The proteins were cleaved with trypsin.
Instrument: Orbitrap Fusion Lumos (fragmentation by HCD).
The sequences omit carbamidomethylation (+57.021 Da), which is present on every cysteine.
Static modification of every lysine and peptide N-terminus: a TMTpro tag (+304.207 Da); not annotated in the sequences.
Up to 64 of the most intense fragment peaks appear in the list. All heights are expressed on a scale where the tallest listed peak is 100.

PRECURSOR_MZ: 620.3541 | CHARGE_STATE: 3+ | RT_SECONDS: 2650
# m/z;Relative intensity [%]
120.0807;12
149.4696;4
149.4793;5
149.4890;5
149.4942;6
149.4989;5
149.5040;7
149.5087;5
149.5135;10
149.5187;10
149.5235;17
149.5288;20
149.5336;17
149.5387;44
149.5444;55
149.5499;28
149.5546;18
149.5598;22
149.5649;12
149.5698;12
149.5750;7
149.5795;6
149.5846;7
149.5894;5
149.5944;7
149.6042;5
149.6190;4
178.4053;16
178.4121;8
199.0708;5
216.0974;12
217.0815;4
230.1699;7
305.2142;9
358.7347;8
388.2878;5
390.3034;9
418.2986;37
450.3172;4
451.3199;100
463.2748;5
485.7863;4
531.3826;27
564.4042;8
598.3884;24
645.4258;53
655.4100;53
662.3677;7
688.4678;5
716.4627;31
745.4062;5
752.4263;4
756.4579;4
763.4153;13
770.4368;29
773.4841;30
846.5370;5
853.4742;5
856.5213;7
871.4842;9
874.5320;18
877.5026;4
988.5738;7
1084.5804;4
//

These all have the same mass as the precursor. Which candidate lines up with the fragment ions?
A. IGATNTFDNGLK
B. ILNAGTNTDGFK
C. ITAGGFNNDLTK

B

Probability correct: 99%
Interpreted peaks: 120.0807 immonium F; 199.0708 internal TD-H2O; 216.0974 internal TN; 217.0815 internal TD; 305.2142 intact tag; 390.3034 a1; 418.2986 b1; 451.3199 y1; 531.3826 b2; 598.3884 y2; 645.4258 b3; 655.4100 y3; 688.4678 a4; 716.4627 b4; 752.4263 y4-H2O; 756.4579 b5-NH3; 770.4368 y4; 773.4841 b5; 846.5370 a6; 853.4742 y5-H2O; 856.5213 b6-H2O; 871.4842 y5; 874.5320 b6; 988.5738 b7